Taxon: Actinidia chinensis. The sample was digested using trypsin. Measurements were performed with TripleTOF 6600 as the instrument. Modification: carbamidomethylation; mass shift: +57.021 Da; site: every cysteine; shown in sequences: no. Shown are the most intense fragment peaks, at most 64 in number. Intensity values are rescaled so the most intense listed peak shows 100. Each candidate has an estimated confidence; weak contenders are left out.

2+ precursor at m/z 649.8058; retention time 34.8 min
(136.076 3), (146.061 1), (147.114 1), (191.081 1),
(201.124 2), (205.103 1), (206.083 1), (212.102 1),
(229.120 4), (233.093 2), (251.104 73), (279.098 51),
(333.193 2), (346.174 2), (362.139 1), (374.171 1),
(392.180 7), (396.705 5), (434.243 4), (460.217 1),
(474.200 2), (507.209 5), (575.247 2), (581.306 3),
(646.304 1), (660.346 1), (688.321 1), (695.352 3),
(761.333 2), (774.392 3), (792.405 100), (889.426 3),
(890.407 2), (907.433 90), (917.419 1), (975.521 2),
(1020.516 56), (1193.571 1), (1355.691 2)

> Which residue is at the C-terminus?
Lysine, symbol K.

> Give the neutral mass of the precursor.
1297.597 Da; that is (m/z − 1.00728) times 2.

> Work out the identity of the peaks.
[(147.114, "y1"), (333.193, "y2"), (434.243, "y3"), (581.306, "y4"), (695.352, "y5"), (792.405, "y6"), (396.705, "y6 2+"), (907.433, "y7"), (1020.516, "y8"), (279.098, "b2"), (392.180, "b3"), (507.209, "b4"), (774.392, "y6-H2O"), (889.426, "y7-H2O"), (890.407, "y7-NH3"), (374.171, "b3-H2O"), (251.104, "a2"), (201.124, "internal-ID-CO"), (212.102, "internal-PN"), (229.120, "internal-ID"), (460.217, "internal-PNFT"), (474.200, "internal-DPNF"), (646.304, "internal-PNFTW"), (136.076, "Imm-Y")]

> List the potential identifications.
{"DYIDPNFTWK": 0.99}

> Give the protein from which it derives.
Bifunctional dTDP-4-dehydrorhamnose 3,5-epimerase/dTDP-4-dehydrorhamnose reductase (CEY00_Acc19963, A0A2R6Q895), residues 238 to 247; number of other genes with the same peptide: 1.

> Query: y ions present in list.
y1, y2, y3, y4, y5, y6, y7 and y8.

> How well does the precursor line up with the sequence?
The computed m/z is 649.8062; the error is therefore -0.7 ppm.